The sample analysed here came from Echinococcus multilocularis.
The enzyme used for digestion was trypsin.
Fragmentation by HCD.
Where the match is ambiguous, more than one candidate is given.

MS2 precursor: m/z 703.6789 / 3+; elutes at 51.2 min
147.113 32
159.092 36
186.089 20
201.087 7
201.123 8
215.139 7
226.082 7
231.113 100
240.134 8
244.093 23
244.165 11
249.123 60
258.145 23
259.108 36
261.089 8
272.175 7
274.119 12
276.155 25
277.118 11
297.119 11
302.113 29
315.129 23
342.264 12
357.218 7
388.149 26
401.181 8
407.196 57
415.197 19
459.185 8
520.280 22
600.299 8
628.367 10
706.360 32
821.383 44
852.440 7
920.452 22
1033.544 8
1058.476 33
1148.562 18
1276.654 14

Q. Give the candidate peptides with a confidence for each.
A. EFEANEIKDLVDWIMEK (0.99)

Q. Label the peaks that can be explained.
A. 147.113: y1 | 159.092: imm. W | 186.089: internal AN | 201.087: internal EA | 226.082: internal NE-H2O | 244.093: internal NE | 249.123: a2 | 258.145: y2-H2O | 259.108: b2-H2O | 261.089: internal ME | 274.119: internal DW-CO | 276.155: y2 | 277.118: b2 | 297.119: internal EAN-H2O | 302.113: internal DW | 315.129: internal EAN | 388.149: b3-H2O | 401.181: internal VDW | 407.196: y3 | 415.197: internal DWI | 459.185: b4-H2O | 520.280: y4 | 706.360: y5 | 821.383: y6 | 852.440: y14++ | 920.452: y7 | 1033.544: y8 | 1058.476: b9-H2O | 1148.562: y9 | 1276.654: y10

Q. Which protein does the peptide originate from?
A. Armadillo type fold (EmuJ_000222600, A0A087W110), residues 34 to 50.

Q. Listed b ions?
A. b2.

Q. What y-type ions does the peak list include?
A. y1, y2, y3, y4, y5, y6, y7, y8, y9, y10 and y14.